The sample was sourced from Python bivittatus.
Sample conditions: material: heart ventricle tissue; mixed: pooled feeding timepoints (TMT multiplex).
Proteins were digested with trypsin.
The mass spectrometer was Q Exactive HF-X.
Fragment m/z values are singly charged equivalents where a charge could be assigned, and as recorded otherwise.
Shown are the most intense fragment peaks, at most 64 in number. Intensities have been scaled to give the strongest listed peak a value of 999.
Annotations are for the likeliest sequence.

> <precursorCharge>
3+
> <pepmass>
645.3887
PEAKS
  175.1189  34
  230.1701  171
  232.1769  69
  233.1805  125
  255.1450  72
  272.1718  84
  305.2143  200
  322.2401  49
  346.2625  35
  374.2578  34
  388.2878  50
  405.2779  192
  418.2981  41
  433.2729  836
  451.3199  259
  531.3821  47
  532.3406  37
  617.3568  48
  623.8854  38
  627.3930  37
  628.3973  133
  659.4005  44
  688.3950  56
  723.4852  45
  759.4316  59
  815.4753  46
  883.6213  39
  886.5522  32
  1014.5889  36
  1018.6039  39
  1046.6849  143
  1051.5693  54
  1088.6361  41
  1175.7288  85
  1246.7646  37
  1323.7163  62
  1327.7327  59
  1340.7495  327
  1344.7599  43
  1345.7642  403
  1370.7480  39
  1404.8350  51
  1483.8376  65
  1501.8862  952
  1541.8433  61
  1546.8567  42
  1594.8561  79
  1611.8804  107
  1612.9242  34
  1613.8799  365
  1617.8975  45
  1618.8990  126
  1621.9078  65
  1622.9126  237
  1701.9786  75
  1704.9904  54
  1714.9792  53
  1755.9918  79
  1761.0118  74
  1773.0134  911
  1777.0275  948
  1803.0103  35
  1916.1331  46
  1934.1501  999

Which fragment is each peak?
305.2143 [intact tag], 405.2779 [a1], 433.2729 [b1], 451.3199 [y1], 617.3568 [b3], 623.8854 [y5++], 659.4005 [y6++], 688.3950 [b4], 759.4316 [b5], 883.6213 [y2], 1046.6849 [y3], 1175.7288 [y4], 1246.7646 [y5], 1404.8350 [y7], 1483.8376 [b8], 1501.8862 [y8], 1934.1501 [precursor]

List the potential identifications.
(tmtpro)-QPSAAEYK(tmtpro)K(tmtpro)
Match confidence: very high, 99%

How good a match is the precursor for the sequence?
Theoretical m/z 645.3891; mass error -0.6 ppm.

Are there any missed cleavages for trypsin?
After K8; 1 in total.